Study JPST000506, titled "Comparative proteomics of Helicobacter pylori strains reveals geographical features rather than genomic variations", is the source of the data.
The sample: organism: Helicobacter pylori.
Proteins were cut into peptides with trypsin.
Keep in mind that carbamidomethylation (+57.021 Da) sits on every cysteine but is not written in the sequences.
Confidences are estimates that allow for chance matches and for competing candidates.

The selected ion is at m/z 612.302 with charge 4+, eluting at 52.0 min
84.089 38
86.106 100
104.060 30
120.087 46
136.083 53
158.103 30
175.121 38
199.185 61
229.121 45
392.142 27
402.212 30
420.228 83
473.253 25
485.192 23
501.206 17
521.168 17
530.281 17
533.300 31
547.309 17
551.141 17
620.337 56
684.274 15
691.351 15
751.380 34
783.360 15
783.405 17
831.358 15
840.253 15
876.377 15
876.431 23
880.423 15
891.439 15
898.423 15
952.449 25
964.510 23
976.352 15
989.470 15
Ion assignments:
175.12,y1
420.23,y4
533.30,y5
620.34,y6
783.41,y7
898.42,y8
952.45,y17(2+)
989.47,b9
402.21,y4-18
880.42,y8-18
Best hit: ILVCGMSDILLSDMDYSLSSAR (high, 90%)
Modifications: only the fixed ones; Theoretical neutral mass: 2445.1590 Da; Backbone bonds with an ion: 8 of 21; Observed mass: 2445.179 Da